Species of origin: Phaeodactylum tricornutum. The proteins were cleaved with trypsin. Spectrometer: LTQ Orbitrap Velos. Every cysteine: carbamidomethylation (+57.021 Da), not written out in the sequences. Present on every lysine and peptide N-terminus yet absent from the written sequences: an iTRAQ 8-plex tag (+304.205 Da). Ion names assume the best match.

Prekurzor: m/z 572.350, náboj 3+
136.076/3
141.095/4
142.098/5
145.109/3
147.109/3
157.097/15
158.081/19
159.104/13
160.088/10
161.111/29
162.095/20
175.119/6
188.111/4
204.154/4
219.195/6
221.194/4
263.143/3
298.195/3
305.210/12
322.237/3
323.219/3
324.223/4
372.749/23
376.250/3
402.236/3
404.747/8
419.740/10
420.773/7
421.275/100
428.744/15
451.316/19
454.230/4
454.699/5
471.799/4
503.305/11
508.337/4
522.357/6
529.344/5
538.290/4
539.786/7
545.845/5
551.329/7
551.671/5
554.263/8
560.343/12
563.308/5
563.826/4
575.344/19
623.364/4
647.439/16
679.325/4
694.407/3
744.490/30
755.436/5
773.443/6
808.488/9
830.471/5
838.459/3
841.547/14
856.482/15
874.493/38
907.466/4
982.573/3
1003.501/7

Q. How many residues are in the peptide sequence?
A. Its length is 11 residues.

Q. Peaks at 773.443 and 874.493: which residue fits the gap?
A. Subtraction gives 101.050, which matches the residue mass of threonine (T) (101.048).

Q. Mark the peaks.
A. intact tag 305.210; y3(2+) 324.223; y4(2+) 372.749; b1 376.250; y5(2+) 421.275; y1 451.316; y6(2+) 471.799; b3 575.344; y3 647.439; y4 744.490; b5-H2O 755.436; b5 773.443; y5 841.547; b6-H2O 856.482; b6 874.493

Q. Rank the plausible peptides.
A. AQAPTTPPPVK (99%)